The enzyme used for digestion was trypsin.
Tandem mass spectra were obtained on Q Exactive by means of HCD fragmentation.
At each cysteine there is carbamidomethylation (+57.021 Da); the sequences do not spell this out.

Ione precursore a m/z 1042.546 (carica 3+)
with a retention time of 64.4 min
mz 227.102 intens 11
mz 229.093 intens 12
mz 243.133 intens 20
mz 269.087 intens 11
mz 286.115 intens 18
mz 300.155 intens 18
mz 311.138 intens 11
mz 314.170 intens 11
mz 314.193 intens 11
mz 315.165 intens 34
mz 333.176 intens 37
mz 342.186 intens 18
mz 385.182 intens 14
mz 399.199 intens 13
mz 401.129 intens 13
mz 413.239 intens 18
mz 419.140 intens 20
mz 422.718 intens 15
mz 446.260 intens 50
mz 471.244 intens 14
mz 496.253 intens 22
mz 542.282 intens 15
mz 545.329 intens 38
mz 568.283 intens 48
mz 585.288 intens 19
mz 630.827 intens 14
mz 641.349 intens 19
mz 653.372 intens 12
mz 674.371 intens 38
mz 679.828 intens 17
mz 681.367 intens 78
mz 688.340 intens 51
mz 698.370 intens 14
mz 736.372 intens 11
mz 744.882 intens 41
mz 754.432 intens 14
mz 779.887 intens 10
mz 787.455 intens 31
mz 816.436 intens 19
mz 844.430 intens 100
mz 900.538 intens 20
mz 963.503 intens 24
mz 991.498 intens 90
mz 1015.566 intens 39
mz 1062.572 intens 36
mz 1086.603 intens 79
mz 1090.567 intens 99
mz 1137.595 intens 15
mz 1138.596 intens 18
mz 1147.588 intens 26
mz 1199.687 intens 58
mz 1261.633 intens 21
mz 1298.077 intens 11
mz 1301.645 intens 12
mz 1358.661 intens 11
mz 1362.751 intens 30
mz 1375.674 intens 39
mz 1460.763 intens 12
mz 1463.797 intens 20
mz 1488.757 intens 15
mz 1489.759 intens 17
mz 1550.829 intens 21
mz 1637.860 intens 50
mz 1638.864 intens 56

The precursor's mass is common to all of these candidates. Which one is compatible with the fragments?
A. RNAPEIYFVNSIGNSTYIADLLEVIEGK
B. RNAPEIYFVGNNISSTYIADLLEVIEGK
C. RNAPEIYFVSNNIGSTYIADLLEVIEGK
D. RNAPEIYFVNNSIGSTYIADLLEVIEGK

(B)
Matched b and y ion counts: 20 for A, 27 for B, 20 for C and 20 for D.

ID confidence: confident
Fragment ions: 227.102: int(PE) | 229.093: int(NN) | 243.133: int(EI) | 286.115: int(GNN) | 300.155: int(IAD) | 311.138: int(YF) | 314.193: a3 | 315.165: y3-H2O | 333.176: y3 | 342.186: b3 | 385.182: int(VGNN) | 399.199: int(GNNI) | 413.239: int(IADL) | 422.718: b7²⁺ | 446.260: y4 | 471.244: int(DLLE) | 496.253: b8²⁺ | 545.329: y5 | 568.283: b5 | 653.372: a6 | 674.371: y6 | 679.828: b12-NH3²⁺ | 681.367: b6 | 688.340: b12²⁺ | 736.372: b13-NH3²⁺ | 744.882: b13²⁺ | 779.887: b14-NH3²⁺ | 787.455: y7 | 816.436: a7 | 844.430: b7 | 900.538: y8 | 963.503: a8 | 991.498: b8 | 1015.566: y9 | 1062.572: a9 | 1086.603: y10 | 1090.567: b9 | 1147.588: b10 | 1199.687: y11 | 1261.633: b11 | 1362.751: y12 | 1375.674: b12 | 1460.763: a13 | 1463.797: y13 | 1488.757: b13 | 1489.759: b13 isotope | 1550.829: y14 | 1637.860: y15 | 1638.864: y15 isotope